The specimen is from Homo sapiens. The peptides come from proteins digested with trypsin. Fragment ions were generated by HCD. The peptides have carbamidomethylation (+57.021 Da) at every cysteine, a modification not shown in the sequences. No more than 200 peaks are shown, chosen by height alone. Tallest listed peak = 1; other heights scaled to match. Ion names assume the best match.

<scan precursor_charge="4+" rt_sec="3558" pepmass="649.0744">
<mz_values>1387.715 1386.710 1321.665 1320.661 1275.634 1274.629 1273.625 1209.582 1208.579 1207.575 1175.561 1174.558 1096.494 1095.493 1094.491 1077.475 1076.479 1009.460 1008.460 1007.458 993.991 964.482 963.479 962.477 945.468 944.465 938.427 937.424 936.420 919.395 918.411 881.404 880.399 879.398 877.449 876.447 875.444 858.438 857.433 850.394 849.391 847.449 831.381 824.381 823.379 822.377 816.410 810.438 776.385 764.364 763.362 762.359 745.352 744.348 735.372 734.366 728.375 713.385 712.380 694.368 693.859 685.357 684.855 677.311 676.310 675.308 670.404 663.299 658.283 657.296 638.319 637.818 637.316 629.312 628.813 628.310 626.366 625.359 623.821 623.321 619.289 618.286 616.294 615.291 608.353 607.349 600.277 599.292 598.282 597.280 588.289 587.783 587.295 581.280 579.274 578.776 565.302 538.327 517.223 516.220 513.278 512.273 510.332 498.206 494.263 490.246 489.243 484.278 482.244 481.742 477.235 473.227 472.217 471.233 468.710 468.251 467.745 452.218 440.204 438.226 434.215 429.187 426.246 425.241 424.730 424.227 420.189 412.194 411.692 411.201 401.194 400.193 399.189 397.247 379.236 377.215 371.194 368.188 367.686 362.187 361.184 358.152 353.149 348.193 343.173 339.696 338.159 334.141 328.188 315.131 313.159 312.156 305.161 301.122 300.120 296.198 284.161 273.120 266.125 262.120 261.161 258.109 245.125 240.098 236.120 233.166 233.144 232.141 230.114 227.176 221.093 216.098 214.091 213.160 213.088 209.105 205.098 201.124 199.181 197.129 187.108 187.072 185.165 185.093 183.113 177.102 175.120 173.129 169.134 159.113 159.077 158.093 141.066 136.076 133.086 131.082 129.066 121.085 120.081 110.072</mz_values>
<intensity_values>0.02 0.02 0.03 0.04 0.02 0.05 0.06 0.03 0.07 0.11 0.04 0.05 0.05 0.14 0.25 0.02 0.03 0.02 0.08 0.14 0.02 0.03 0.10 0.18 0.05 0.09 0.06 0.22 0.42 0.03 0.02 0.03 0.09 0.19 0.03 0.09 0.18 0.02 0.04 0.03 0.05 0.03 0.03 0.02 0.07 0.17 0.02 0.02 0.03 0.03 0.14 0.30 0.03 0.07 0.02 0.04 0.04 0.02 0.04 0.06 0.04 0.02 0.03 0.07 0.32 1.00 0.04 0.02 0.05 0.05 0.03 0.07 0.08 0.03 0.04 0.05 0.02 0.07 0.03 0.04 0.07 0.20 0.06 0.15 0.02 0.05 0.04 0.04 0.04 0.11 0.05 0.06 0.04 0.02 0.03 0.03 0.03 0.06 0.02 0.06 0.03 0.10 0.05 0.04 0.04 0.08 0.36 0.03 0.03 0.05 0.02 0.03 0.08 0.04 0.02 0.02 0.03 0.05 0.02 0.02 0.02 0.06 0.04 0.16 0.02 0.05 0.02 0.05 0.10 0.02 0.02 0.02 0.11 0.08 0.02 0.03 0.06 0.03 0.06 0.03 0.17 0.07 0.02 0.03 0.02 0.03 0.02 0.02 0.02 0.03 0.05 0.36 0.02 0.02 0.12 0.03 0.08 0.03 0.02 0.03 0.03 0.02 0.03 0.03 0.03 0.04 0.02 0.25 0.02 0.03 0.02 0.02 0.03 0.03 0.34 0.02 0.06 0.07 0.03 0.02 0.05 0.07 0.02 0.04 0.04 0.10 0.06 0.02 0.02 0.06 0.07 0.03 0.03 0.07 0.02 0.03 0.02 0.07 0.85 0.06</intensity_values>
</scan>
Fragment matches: 175.120 y1+, 232.141 y2+, 361.184 y3+, 489.243 y4+, 245.125 y4++, 618.286 y5+, 675.308 y6+, 338.159 y6++, 822.377 y7+, 411.692 y7++, 879.398 y8+, 440.204 y8++, 936.420 y9+, 468.710 y9++, 1007.458 y10+, 1094.491 y11+, 1207.575 y12+, 1320.661 y13+, 816.410 y16++, 221.093 b2+, 358.152 b3+, 429.187 b4+, 516.220 b5+, 615.291 b6+, 762.359 b7+, 875.444 b8+, 438.226 b8++, 962.477 b9+, 481.742 b9++, 1174.558 b11+, 587.783 b11++, 1273.625 b12+, 637.316 b12++, 1386.710 b13+, 693.859 b13++, 158.093 y1-NH3+, 343.173 y3-H2O+, 471.233 y4-H2O+, 472.217 y4-NH3+, 236.120 y4-H2O++, 600.277 y5-H2O+, 657.296 y6-H2O+, 658.283 y6-NH3+, 918.411 y9-H2O+, 919.395 y9-NH3+, 1076.479 y11-H2O+, 498.206 b5-H2O+, 597.280 b6-H2O+, 744.348 b7-H2O+, 857.433 b8-H2O+, 944.465 b9-H2O+, 578.776 b11-H2O++, 628.310 b12-H2O++, 684.855 b13-H2O++, 401.194 a4+, 587.295 a6+, 734.366 a7+, 847.449 a8+, 129.066 int. AG, 131.082 int. AS-CO, 141.066 int. AS-H2O, 159.077 int. AS, 159.113 int. SV-CO, 173.129 int. LS-CO, 177.102 int. GF-CO, 183.113 int. LS-H2O, 185.093 int. SP, 185.165 int. VI-CO, 187.072 int. GE, 187.108 int. SV, 199.181 int. IL-CO, 201.124 int. LS, 205.098 int. GF, 209.105 int. HA, 213.088 int. PD, 213.160 int. VI, 216.098 int. SAG, 227.176 int. IL, 230.114 int. EQ-CO, 233.166 int. FL-CO, 240.098 int. EQ-H2O, 258.109 int. EQ, 261.161 int. FL, 262.120 int. GGF, 266.125 int. GHA, 273.120 int. SAGG, 300.120 int. SPD, 312.156 int. PDV, 315.131 int. GEQ, 328.188 int. DVI, 334.141 int. FGE, 348.193 int. FLS, 399.189 int. SPDV, 425.241 int. PDVI, 538.327 int. PDVIL, 625.359 int. PDVILS, 110.072 Imm-H, 120.081 Imm-F, 136.076 Imm-Y, 121.085 Imm-F isotope, 214.091 int. PD isotope, 233.144 y2+ isotope, 301.122 int. SPD isotope, 313.159 int. PDV isotope, 362.187 y3+ isotope, 400.193 int. SPDV isotope, 412.194 y7++ isotope, 426.246 int. PDVI isotope, 482.244 b9++ isotope, 490.246 y4+ isotope, 517.223 b5+ isotope, 579.274 b11-H2O++ isotope, 588.289 b11++ isotope, 598.282 b6-H2O+ isotope, 616.294 b6+ isotope, 619.289 y5+ isotope, 626.366 int. PDVILS isotope, 628.813 b12-H2O++ isotope, 629.312 b12-H2O++ 2nd isotope, 637.818 b12++ isotope, 638.319 b12++ 2nd isotope, 676.310 y6+ isotope, 677.311 y6+ 2nd isotope, 685.357 b13-H2O++ isotope, 735.372 a7+ isotope, 745.352 b7-H2O+ isotope, 763.362 b7+ isotope, 764.364 b7+ 2nd isotope, 823.379 y7+ isotope, 824.381 y7+ 2nd isotope, 858.438 b8-H2O+ isotope, 876.447 b8+ isotope, 877.449 b8+ 2nd isotope, 880.399 y8+ isotope, 881.404 y8+ 2nd isotope, 937.424 y9+ isotope, 938.427 y9+ 2nd isotope, 945.468 b9-H2O+ isotope, 963.479 b9+ isotope, 964.482 b9+ 2nd isotope, 1008.460 y10+ isotope, 1009.460 y10+ 2nd isotope, 1077.475 y11-H2O+ isotope, 1095.493 y11+ isotope, 1096.494 y11+ 2nd isotope, 1175.561 b11+ isotope, 1208.579 y12+ isotope, 1209.582 y12+ 2nd isotope, 1274.629 b12+ isotope, 1275.634 b12+ 2nd isotope, 1321.665 y13+ isotope, 1387.715 b13+ isotope
Rank 1: YGHASVFLSPDVILSAGGFGEQEGR [high]
PTMs: none
Formula: C116H173N31O37
Theoretical neutral mass: 2592.2609 Da
Share of listed intensity explained: 88%
Backbone bonds with an ion: 22 of 24
Source protein: tRNA wybutosine-synthesizing protein 4 (LCMT2, O60294)
Residues: 358-382
Organism: Homo sapiens